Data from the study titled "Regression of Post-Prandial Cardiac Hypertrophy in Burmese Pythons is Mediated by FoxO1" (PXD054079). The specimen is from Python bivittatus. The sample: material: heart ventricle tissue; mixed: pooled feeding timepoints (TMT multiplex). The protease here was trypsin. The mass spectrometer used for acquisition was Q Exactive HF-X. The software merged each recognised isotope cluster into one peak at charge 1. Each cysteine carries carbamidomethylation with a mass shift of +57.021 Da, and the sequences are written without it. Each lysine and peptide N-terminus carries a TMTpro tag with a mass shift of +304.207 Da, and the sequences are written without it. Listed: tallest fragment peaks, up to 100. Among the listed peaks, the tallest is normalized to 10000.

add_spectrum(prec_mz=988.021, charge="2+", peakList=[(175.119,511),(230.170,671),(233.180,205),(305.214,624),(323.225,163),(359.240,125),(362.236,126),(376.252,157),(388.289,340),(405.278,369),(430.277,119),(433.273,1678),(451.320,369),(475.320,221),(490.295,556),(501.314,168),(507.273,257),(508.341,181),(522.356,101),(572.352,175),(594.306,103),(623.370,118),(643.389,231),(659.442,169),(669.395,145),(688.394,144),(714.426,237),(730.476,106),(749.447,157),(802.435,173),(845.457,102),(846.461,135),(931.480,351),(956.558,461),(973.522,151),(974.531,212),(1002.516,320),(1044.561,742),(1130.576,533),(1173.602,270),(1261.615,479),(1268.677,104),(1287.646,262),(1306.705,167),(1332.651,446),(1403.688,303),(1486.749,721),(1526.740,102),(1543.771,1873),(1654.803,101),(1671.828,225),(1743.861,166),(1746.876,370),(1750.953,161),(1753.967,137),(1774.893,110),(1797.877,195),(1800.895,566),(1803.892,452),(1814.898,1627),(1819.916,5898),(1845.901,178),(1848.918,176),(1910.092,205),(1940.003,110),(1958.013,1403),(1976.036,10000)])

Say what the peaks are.
| m/z | ion |
|---|---|
| 175.119 | y1 |
| 305.214 | tag ion |
| 359.240 | y3 |
| 405.278 | a1 |
| 430.277 | y4 |
| 433.273 | b1 |
| 490.295 | b2 |
| 501.314 | y5 |
| 572.352 | y6 |
| 643.389 | y7 |
| 688.394 | b4 |
| 714.426 | y8 |
| 802.435 | b5 |
| 931.480 | b6 |
| 973.522 | y10 |
| 1002.516 | b7 |
| 1044.561 | y11 |
| 1130.576 | b8 |
| 1173.602 | y12 |
| 1261.615 | b9 |
| 1287.646 | y13 |
| 1332.651 | b10 |
| 1403.688 | b11 |

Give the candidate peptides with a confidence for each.
QGPTNEAQMAAAAALAR (prob. 99%)

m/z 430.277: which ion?
At m/z 430.277 the ion is y4, which denotes the last 4 residues (ALAR), charge 1+.

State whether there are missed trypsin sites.
No missed sites.

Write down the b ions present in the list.
b1, b2, b4, b5, b6, b7, b8, b9, b10 and b11.

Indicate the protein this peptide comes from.
UBX domain-containing protein 6 (UBXN6, A0A9F2QZ20), residues 44 to 60.